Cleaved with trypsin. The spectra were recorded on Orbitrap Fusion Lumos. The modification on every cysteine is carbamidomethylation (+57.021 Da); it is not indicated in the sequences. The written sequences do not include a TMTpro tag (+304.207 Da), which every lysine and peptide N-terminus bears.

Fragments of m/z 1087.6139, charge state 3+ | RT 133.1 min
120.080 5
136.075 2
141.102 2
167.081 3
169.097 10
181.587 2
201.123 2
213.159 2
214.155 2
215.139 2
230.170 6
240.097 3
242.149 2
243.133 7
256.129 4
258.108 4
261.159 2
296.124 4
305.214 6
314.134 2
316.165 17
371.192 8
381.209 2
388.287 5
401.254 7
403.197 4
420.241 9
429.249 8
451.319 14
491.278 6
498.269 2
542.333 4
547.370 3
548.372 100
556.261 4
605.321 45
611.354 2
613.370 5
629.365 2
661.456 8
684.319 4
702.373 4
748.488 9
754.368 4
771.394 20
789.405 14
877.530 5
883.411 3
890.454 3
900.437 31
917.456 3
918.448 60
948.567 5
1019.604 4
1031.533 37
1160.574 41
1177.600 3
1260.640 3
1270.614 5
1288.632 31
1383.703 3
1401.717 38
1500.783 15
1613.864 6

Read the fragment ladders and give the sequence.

The precursor appears at m/z 1087.6139 with charge 3+; its neutral mass is 3259.820 Da.

y ions read from the C-terminal end; the starting point is water plus a proton (19.018):
y1 451.319: +432.301 = K(+304.21)
y2 548.372: +97.053 = P
y3 661.456: +113.084 = L/I
y4 748.488: +87.032 = S
y5 877.530: +129.042 = E
y6 948.567: +71.037 = A
y7 1019.604: +71.037 = A
Subtracting the last y ion from MH+: 2241.22 = residues not identified by this step

Reading from the N-terminal end, the b series starts at a proton (1.007):
b1 420.241: +419.234 = possibly D, after taking off the terminal +304.21
b2 491.278: +71.037 = A
b3 605.321: +114.043 = N
b4 702.373: +97.052 = P
b5 789.405: +87.032 = S
b6 918.448: +129.043 = E
b7 1031.533: +113.085 = L/I
b8 1160.574: +129.041 = E
b9 1288.632: +128.058 = Q
b10 1401.717: +113.085 = L/I
b11 1500.783: +99.066 = V
b12 1613.864: +113.081 = L/I

Joining the ladders at b 1613.864 and y 1019.604: 628.37 = residues not identified by this step

These singly charged ions give only part of the sequence: [419.234]ANPSELEQLVL[628.37]AAESLPK. Each L may be isoleucine.

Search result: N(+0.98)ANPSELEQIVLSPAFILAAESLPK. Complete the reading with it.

419.234: (+304.21)-N(+0.98), 419.234 by calculation
628.37: SPAFIL, 628.358 by calculation
The peptide's calculated mass is 3259.820 Da.

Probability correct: 99%
Peak labels: 120.080 -> imm. F; 141.102 -> internal PA-CO; 169.097 -> internal PA; 201.123 -> internal LS; 213.159 -> internal IV; 214.155 -> internal QI-CO; 215.139 -> internal EL-CO; 240.097 -> internal EQ-H2O; 242.149 -> internal QI; 243.133 -> internal EL; 256.129 -> internal SPA; 258.108 -> internal EQ; 261.159 -> internal FI; 296.124 -> internal PSE-H2O; 305.214 -> tag ion; 314.134 -> internal PSE; 316.165 -> internal PAF; 371.192 -> internal LEQ; 403.197 -> internal SPAF; 420.241 -> b1; 429.249 -> internal PAFI; 451.319 -> y1; 491.278 -> b2; 542.333 -> internal PAFIL; 548.372 -> y2; 556.261 -> internal PSELE; 605.321 -> b3; 613.370 -> internal PAFILA; 661.456 -> y3; 684.319 -> internal PSELEQ; 702.373 -> b4; 748.488 -> y4; 771.394 -> b5-H2O; 789.405 -> b5; 877.530 -> y5; 890.454 -> a6; 900.437 -> b6-H2O; 918.448 -> b6; 948.567 -> y6; 1019.604 -> y7; 1031.533 -> b7; 1160.574 -> b8; 1260.640 -> a9; 1270.614 -> b9-H2O; 1288.632 -> b9; 1383.703 -> b10-H2O; 1401.717 -> b10; 1500.783 -> b11; 1613.864 -> b12